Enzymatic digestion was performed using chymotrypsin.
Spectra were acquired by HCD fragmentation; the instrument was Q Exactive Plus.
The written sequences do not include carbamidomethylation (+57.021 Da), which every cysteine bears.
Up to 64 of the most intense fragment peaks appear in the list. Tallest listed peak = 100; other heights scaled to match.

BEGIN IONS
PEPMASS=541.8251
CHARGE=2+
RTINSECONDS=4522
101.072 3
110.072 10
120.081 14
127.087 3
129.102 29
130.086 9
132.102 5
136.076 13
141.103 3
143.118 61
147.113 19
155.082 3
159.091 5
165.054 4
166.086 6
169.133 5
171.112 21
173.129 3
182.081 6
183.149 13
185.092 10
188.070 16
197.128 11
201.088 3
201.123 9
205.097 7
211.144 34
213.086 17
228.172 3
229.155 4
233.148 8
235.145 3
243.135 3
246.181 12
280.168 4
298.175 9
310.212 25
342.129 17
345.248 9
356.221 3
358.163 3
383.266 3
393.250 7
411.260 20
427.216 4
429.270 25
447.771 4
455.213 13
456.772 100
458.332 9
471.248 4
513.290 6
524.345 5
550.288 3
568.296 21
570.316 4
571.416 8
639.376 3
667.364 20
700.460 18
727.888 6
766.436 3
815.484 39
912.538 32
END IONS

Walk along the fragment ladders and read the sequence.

The precursor at m/z 541.8251, charge 2+, has a neutral mass of 1081.636 Da.

y series, C-terminal residue first, counted from water plus a proton (19.018):
y1 147.113: +128.095 = K
y2 246.181: +99.068 = V
y3 345.248: +99.067 = V
y4 458.332: +113.084 = L/I
y5 571.416: +113.084 = L/I
y6 700.460: +129.044 = E
y7 815.484: +115.024 = D
y8 912.538: +97.054 = P
Delta (MH+ - last y): 170.10 = a gap, perhaps A + V, or G + L/I

What the steps support is (170.10 Da)PDELLVVK; they leave the rest open. Any L could be I.

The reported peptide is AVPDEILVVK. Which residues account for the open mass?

AV accounts for the 170.10 gap (calc. 170.106).
The peptide's calculated mass is 1081.638 Da.

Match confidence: firm, 99%
Assignments:
- 129.102: y1-H2O
- 130.086: y1-NH3
- 143.118: a2
- 147.113: y1
- 169.133: internal VP-CO
- 171.112: b2
- 185.092: internal PD-CO
- 197.128: internal VP
- 213.086: internal PD
- 228.172: y2-H2O
- 229.155: y2-NH3
- 243.135: internal EI
- 246.181: y2
- 342.129: internal PDE
- 345.248: y3
- 447.771: y8-H2O++
- 455.213: internal PDEI
- 456.772: y8++
- 458.332: y4
- 568.296: internal PDEIL
- 571.416: y5
- 667.364: internal PDEILV
- 700.460: y6
- 815.484: y7
- 912.538: y8